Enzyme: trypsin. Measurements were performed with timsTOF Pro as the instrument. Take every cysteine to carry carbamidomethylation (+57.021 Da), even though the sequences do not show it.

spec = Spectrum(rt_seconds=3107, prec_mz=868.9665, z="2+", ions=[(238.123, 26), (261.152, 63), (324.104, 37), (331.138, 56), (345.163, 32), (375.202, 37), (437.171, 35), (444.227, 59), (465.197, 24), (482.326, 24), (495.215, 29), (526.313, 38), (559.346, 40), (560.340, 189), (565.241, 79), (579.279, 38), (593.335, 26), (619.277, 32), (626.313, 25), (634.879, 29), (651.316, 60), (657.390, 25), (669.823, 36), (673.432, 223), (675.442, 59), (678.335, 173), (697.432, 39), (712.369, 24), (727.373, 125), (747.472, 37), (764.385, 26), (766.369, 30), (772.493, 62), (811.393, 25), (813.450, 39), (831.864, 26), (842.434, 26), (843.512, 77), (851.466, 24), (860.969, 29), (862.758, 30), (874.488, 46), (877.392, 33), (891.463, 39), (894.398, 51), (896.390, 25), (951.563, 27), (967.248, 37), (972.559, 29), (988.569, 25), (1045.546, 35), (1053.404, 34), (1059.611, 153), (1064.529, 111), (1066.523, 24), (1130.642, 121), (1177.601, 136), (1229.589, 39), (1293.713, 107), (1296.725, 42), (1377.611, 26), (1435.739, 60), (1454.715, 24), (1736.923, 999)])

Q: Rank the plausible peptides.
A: LGICYASEAVISVLNK (very high, 99%)

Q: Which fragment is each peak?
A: 261.152 y2 | 444.227 b4 | 560.340 y5 | 673.432 y6 | 678.335 b6 | 727.373 y13 2+ | 772.493 y7 | 894.398 b8 | 972.559 y9 | 1059.611 y10 | 1064.529 b10 | 1130.642 y11 | 1177.601 b11 | 1293.713 y12 | 1435.739 y13-H2O | 1736.923 prec

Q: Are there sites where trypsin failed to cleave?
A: Zero missed sites.

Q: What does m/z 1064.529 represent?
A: What appears at m/z 1064.529 is b10, namely the first 10 residues (LGICYASEAV), charge 1+.